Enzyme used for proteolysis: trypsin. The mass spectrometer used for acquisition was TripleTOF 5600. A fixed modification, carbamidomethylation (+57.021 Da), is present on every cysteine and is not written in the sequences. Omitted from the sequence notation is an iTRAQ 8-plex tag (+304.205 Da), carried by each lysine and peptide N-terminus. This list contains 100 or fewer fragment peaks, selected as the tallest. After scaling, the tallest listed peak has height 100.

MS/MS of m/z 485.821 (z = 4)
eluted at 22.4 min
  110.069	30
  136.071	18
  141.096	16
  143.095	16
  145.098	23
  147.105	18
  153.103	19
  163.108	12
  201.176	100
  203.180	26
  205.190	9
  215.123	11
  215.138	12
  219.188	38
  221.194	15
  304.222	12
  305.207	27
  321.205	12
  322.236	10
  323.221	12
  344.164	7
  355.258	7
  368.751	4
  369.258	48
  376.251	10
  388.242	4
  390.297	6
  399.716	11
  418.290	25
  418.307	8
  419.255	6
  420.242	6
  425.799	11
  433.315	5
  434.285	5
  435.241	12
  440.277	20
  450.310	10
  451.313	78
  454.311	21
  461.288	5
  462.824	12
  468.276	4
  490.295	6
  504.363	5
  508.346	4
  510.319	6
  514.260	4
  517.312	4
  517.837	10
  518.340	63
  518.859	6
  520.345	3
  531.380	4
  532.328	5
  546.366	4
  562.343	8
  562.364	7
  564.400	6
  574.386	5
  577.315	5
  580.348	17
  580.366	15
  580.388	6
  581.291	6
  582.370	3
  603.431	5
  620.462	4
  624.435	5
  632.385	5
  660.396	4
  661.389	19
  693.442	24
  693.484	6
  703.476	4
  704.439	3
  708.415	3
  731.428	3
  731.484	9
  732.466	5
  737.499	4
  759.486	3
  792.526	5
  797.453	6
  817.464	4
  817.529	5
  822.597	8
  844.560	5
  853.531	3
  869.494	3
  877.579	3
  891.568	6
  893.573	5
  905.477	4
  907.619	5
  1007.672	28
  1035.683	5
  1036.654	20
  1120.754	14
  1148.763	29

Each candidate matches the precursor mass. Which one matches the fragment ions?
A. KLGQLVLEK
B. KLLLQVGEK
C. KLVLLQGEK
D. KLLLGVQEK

(A)
Matching the b and y ions to the spectrum gives 12 for A, 5 for B, 5 for C and 6 for D.

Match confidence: 99%
Matched peaks: 451.313: y1; 580.366: y2; 693.442: y3; 792.526: y4; 737.499: b1; 369.258: b1(2+); 425.799: b2(2+); 907.619: b3; 454.311: b3(2+); 1035.683: b4; 518.340: b4(2+); 1148.763: b5; 434.285: y1-NH3; 562.343: y2-H2O; 388.242: y4-NH3(2+); 822.597: a2; 1007.672: a4; 1120.754: a5